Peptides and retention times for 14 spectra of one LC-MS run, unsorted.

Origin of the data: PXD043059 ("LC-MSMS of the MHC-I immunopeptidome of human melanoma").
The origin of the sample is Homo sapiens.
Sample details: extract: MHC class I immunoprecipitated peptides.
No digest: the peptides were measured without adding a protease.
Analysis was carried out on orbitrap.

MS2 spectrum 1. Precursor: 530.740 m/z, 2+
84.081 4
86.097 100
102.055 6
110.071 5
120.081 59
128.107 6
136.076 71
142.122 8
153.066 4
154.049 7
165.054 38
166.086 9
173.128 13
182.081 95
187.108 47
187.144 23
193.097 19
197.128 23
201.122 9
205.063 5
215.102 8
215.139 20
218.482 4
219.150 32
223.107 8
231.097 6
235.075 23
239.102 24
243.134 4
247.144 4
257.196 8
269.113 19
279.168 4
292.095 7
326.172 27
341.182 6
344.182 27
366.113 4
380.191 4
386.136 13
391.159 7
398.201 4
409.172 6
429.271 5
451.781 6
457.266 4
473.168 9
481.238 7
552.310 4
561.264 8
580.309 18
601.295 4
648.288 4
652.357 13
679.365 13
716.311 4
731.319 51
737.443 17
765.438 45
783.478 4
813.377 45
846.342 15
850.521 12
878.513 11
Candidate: LTEIMSM[Oxidation]GY
Certainty: near certain
Ions assigned:
86.097,imm. L/I
102.055,imm. E
136.076,imm. Y
182.081,y1+
187.144,a2+
197.128,b2-H2O+
205.063,int(M[Oxidation]G)
215.139,b2+
231.097,int(TE)
235.075,int(SM[Oxidation])
239.102,y2+
243.134,int(EI)
292.095,int(SM[Oxidation]G)
326.172,b3-H2O+
344.182,b3+
366.113,int(MSM[Oxidation])
386.136,y3+
409.172,y4-CH4SO+
429.271,a4+
457.266,b4+
473.168,y4+
846.342,y7+
Retention time: 71.9 min

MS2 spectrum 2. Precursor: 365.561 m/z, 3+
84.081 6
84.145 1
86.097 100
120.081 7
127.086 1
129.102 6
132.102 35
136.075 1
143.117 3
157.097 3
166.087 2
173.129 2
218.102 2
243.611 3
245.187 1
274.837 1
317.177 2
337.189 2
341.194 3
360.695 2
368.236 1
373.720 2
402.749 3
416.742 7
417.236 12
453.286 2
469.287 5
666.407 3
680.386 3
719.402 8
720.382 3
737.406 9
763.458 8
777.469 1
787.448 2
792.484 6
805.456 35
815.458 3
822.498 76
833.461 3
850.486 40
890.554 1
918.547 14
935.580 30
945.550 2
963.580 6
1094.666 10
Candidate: SPRKPNGIIL
Certainty: near certain
Ions assigned:
84.081,imm. K-NH3
86.097,imm. L/I
132.102,y1+
157.097,a2+
245.187,y2+
341.194,b3+
360.695,b7-NH3++
416.742,b8-H2O++
417.236,b8-NH3++
469.287,b4+
680.386,b6+
719.402,b7-H2O+
720.382,b7-NH3+
737.406,b7+
822.498,a8+
833.461,b8-NH3+
850.486,b8+
935.580,a9+
945.550,b9-H2O+
963.580,b9+
1094.666,prec+
Retention time: 55.4 min

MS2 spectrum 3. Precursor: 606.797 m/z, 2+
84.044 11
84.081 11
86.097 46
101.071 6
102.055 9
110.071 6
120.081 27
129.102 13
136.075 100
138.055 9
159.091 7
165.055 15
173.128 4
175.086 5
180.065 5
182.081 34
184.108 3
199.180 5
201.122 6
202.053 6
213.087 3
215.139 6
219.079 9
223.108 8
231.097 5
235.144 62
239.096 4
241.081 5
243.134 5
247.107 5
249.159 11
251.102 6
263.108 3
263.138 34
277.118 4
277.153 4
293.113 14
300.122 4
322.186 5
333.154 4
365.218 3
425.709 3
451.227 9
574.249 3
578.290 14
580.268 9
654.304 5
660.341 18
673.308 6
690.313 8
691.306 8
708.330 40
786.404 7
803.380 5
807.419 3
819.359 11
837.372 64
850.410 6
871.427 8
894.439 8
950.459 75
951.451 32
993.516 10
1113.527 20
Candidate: VYLEQEERF
Certainty: near certain
Ions assigned:
84.044,imm. E-H2O
86.097,imm. L/I
101.071,imm. Q
102.055,imm. E
120.081,imm. F
136.075,imm. Y
215.139,int(LE-CO)
235.144,a2+
243.134,int(LE)
249.159,int(YL-CO)
263.138,b2+
277.153,int(YL)
322.186,y2+
451.227,y3+
580.268,y4+
690.313,y5-H2O+
691.306,y5-NH3+
708.330,y5+
819.359,y6-H2O+
837.372,y6+
950.459,y7+
1113.527,y8+
Retention time: 64.3 min

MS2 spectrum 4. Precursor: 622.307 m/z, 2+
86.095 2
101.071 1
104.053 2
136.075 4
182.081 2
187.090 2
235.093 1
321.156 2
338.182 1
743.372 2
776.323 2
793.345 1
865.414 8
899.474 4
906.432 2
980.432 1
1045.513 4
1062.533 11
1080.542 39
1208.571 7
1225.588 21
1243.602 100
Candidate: QSEREYIRY
Certainty: near certain
Ions assigned:
86.095,imm. L/I
101.071,a1+
136.075,imm. Y
182.081,y1+
321.156,y2-NH3+
338.182,y2+
743.372,y5+
776.323,b6-NH3+
793.345,b6+
899.474,y6+
906.432,b7+
1045.513,b8-NH3+
1062.533,b8+
1243.602,prec+
Retention time: 44.6 min

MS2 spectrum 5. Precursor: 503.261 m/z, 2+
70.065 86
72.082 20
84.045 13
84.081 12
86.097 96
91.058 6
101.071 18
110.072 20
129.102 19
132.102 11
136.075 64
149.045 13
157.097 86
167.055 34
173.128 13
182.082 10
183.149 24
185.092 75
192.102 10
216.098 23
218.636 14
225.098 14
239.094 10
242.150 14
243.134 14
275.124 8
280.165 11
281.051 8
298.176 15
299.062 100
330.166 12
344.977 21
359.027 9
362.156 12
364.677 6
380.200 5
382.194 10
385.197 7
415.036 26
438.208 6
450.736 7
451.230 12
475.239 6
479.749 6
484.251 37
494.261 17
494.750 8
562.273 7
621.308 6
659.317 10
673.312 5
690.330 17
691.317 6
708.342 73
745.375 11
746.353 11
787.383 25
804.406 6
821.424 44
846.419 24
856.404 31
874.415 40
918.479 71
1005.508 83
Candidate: SPLSHHSQL
Certainty: near certain
Ions assigned:
70.065,imm. P
84.045,imm. Q-NH3
86.097,imm. L/I
101.071,imm. Q
110.072,imm. H
132.102,y1+
157.097,a2+
185.092,b2+
216.098,int(SQ)
225.098,int(SH)
242.150,y2-H2O+
243.134,y2-NH3+
275.124,int(HH)
280.165,b3-H2O+
298.176,b3+
330.166,b6++
362.156,int(SHH)
364.677,b7-H2O++
450.736,y8-H2O++
451.230,y8-NH3++
475.239,int(LSHH)
484.251,y4+
494.750,prec-NH3++
621.308,y5+
690.330,y6-H2O+
691.317,y6-NH3+
708.342,y6+
746.353,b7+
804.406,y7-NH3+
821.424,y7+
846.419,a8+
856.404,b8-H2O+
874.415,b8+
918.479,y8+
1005.508,prec+
Retention time: 33.8 min

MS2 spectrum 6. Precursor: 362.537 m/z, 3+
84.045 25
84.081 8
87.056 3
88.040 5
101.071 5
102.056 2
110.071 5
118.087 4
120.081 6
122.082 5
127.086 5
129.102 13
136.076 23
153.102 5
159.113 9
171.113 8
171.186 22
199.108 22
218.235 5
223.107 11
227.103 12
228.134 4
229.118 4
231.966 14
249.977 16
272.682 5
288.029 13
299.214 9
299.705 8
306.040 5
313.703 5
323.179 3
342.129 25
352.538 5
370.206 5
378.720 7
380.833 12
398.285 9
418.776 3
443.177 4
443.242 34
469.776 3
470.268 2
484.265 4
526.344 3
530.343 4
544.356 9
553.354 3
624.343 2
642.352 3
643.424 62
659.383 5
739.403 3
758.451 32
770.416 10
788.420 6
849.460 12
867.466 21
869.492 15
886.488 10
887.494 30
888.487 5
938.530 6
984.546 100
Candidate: TPEDLRKQV
Certainty: near certain
Ions assigned:
84.045,imm. E-H2O
84.081,imm. K-NH3
88.040,imm. D
101.071,imm. Q
102.056,imm. E
118.087,y1+
171.113,a2+
199.108,b2+
228.134,y2-H2O+
229.118,y2-NH3+
313.703,y5-NH3++
342.129,int(PED)
398.285,int(LRK)
443.177,b4+
484.265,y8-NH3++
526.344,int(LRKQ)
530.343,y4+
643.424,y5+
758.451,y6+
869.492,y7-H2O+
887.494,y7+
984.546,y8+
Retention time: 38.2 min

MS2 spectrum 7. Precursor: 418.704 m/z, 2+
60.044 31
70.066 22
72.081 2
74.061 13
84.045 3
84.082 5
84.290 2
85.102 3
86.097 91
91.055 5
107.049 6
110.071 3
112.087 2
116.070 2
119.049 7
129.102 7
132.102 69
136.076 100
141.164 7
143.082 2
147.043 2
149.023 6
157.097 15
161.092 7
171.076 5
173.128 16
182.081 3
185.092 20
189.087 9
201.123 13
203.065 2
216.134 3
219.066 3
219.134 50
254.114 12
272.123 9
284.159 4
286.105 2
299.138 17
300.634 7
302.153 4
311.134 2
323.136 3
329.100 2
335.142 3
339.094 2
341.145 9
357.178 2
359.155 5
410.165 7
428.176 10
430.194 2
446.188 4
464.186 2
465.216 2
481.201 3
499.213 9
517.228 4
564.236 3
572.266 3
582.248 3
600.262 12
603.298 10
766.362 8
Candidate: SPSSSATSL
Certainty: near certain
Ions assigned:
60.044,a1+
70.066,imm. P
74.061,imm. T
86.097,imm. L/I
132.102,y1+
157.097,a2+
161.092,int(TS-CO)
171.076,int(TS-H2O)
185.092,b2+
189.087,int(TS)
201.123,y2-H2O+
219.134,y2+
254.114,b3-H2O+
272.123,b3+
341.145,b4-H2O+
359.155,b4+
428.176,b5-H2O+
430.194,int(PSSSA)
446.188,b5+
499.213,b6-H2O+
517.228,b6+
600.262,b7-H2O+
Retention time: 42.0 min

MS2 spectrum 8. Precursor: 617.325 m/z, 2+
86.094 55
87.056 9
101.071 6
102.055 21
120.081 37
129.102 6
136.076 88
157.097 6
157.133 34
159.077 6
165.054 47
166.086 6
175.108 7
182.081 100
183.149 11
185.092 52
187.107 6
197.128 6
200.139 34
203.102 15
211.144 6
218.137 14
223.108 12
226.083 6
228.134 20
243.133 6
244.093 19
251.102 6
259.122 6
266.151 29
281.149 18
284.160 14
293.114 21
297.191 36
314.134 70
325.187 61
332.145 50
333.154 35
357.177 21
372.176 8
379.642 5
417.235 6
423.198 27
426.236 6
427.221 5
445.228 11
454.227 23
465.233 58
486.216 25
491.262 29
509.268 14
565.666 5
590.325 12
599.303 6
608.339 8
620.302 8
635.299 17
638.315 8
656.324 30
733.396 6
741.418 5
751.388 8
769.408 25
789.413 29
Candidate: TTEIPGGLPSVY
Certainty: near certain
Ions assigned:
86.094,imm. L/I
102.055,imm. E
136.076,imm. Y
175.108,a2+
182.081,y1+
183.149,int(IP-CO)
185.092,b2-H2O+
187.107,int(SV)
203.102,b2+
211.144,int(IP)
228.134,int(GGL)
243.133,int(EI)
266.151,int(PSV-H2O)
281.149,y2+
284.160,int(PSV)
314.134,b3-H2O+
325.187,int(IPGG)
332.145,b3+
417.235,a4+
427.221,b4-H2O+
445.228,b4+
465.233,y4+
509.268,int(PGGLPS)
599.303,b6+
638.315,b7-H2O+
656.324,b7+
741.418,a8+
769.408,b8+
789.413,y8+
Retention time: 90.2 min

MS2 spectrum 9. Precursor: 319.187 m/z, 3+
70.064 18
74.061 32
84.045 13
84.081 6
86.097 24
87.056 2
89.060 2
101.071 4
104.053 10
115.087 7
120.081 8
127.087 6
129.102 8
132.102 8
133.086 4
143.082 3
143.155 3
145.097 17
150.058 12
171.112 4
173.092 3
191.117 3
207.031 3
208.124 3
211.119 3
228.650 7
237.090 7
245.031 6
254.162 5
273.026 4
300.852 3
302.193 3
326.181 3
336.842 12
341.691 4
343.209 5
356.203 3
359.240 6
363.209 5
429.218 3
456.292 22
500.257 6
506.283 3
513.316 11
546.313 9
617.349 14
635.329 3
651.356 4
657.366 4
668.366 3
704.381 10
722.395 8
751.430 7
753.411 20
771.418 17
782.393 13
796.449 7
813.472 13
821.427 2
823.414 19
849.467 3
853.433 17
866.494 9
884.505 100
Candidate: AARGSGPRAL
Certainty: near certain
Ions assigned:
70.064,imm. P
86.097,imm. L/I
115.087,a2+
132.102,y1+
143.082,b2+
228.650,y4++
254.162,int(PR)
356.203,b4+
359.240,y3+
456.292,y4+
500.257,b6+
513.316,y5+
657.366,y7+
753.411,b8+
796.449,y8-NH3+
813.472,y8+
866.494,y9-H2O+
884.505,y9+
Retention time: 25.3 min

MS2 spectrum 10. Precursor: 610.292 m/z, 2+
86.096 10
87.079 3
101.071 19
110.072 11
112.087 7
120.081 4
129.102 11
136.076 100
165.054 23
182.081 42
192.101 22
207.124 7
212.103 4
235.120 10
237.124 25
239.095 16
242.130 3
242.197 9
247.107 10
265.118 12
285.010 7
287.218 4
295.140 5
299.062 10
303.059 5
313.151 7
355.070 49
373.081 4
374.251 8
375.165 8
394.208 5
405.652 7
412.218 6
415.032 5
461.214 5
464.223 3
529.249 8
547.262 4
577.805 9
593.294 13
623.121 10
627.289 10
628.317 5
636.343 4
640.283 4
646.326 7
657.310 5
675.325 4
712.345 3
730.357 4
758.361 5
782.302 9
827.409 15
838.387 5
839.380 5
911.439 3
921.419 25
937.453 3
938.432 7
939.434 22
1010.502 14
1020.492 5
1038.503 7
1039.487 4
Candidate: YTQPHPNTVY
Certainty: near certain
Ions assigned:
101.071,imm. Q
110.072,imm. H
136.076,imm. Y
182.081,y1+
207.124,int(PH-CO)
212.103,int(PN)
235.120,int(PH)
237.124,a2+
247.107,b2-H2O+
265.118,b2+
295.140,int(PNT-H2O)
313.151,int(PNT)
375.165,b3-H2O+
412.218,int(PNTV)
461.214,b8-H2O++
547.262,int(PHPNT)
593.294,y5+
627.289,b5+
712.345,y6-H2O+
730.357,y6+
827.409,y7+
838.387,b7+
911.439,a8+
921.419,b8-H2O+
937.453,y8-H2O+
938.432,y8-NH3+
939.434,b8+
1010.502,a9+
1020.492,b9-H2O+
1038.503,b9+
1039.487,y9-NH3+
Retention time: 47.1 min

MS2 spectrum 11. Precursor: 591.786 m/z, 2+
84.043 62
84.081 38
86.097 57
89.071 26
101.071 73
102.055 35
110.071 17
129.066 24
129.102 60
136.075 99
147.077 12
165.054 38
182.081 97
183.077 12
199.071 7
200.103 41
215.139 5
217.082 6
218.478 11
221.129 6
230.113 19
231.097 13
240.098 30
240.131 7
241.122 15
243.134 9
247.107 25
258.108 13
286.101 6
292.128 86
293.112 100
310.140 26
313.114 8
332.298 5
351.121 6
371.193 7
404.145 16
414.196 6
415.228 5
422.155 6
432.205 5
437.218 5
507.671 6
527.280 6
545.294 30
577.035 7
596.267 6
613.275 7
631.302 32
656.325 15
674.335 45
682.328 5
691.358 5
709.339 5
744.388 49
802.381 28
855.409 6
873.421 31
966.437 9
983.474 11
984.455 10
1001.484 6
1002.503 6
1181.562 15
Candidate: AQKSSELEQY
Certainty: near certain
Ions assigned:
84.043,imm. E-H2O
84.081,imm. K-NH3
86.097,imm. L/I
101.071,imm. Q
102.055,imm. E
136.075,imm. Y
182.081,y1+
183.077,b2-NH3+
199.071,int(SE-H2O)
200.103,b2+
215.139,int(EL-CO)
217.082,int(SE)
230.113,int(EQ-CO)
240.098,int(EQ-H2O)
243.134,int(EL)
258.108,int(EQ)
292.128,y2-H2O+
293.112,y2-NH3+
310.140,y2+
371.193,int(LEQ)
415.228,b4+
422.155,y3-NH3+
432.205,int(KSSE)
437.218,b8++
631.302,b6+
744.388,b7+
855.409,b8-H2O+
873.421,b8+
966.437,y8-NH3+
983.474,y8+
984.455,b9-NH3+
1001.484,b9+
Retention time: 40.1 min

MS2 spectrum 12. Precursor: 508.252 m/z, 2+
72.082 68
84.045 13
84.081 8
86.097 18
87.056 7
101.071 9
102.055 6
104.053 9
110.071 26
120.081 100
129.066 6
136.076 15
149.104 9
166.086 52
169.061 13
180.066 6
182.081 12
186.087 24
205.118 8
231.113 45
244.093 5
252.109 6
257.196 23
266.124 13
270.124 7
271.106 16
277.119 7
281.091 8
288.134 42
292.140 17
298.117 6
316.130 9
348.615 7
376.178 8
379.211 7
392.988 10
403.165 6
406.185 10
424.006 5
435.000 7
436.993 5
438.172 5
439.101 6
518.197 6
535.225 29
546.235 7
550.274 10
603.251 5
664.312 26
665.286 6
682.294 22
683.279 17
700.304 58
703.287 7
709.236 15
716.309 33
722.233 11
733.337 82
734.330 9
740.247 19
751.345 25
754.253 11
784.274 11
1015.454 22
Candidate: HQLGNNSVF
Certainty: near certain
Ions assigned:
72.082,imm. V
84.045,imm. Q-NH3
86.097,imm. L/I
87.056,imm. N
101.071,imm. Q
110.071,imm. H
120.081,imm. F
166.086,y1+
266.124,b2+
376.178,b7++
379.211,b3+
550.274,b5+
664.312,b6+
733.337,b7-H2O+
734.330,b7-NH3+
751.345,b7+
Retention time: 55.4 min

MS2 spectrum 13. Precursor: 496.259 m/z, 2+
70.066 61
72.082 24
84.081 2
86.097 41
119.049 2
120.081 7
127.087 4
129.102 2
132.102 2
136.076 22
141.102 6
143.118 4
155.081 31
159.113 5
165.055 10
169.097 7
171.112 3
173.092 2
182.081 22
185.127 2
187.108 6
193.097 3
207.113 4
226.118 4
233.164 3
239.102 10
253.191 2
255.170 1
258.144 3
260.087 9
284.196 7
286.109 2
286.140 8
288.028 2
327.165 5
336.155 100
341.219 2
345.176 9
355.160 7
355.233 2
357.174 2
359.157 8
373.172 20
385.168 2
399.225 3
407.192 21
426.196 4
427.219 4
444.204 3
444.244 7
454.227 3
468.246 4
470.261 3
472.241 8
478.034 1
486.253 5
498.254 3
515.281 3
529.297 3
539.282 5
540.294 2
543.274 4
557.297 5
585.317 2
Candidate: VSDGIIAPGY
Certainty: near certain
Ions assigned:
70.066,imm. P
72.082,imm. V
86.097,imm. L/I
127.087,int(PG-CO)
136.076,imm. Y
143.118,int(GI-CO)
155.081,int(PG)
159.113,a2+
169.097,b2-H2O+
171.112,int(GI)
182.081,y1+
185.127,int(IA)
187.108,b2+
226.118,int(APG)
239.102,y2+
260.087,int(SDG)
284.196,int(GII)
286.140,int(DGI)
336.155,y3+
355.233,int(GIIA)
359.157,b4+
373.172,int(SDGI)
399.225,int(DGII)
407.192,y4+
444.244,a5+
454.227,b5-H2O+
472.241,b5+
Retention time: 74.8 min

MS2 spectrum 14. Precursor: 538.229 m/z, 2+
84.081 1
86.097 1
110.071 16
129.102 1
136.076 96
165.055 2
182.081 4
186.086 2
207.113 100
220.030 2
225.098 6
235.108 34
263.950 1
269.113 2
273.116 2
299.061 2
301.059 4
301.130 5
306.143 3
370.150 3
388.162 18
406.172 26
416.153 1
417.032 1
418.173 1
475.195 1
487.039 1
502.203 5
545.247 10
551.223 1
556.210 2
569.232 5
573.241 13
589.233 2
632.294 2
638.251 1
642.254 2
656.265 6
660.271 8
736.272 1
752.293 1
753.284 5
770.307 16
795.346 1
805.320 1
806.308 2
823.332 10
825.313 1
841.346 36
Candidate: AYANSYHSY
Certainty: near certain
Ions assigned:
110.071,imm. H
136.076,imm. Y
182.081,y1+
186.086,int(AN)
207.113,a2+
225.098,int(HS)
235.108,b2+
269.113,y2+
273.116,int(ANS)
301.130,int(YH)
306.143,b3+
388.162,y3-H2O+
406.172,y3+
475.195,int(SYHS)
502.203,int(NSYH)
551.223,y4-H2O+
569.232,y4+
638.251,y5-H2O+
656.265,y5+
752.293,y6-H2O+
753.284,y6-NH3+
770.307,y6+
823.332,y7-H2O+
841.346,y7+
Retention time: 39.0 min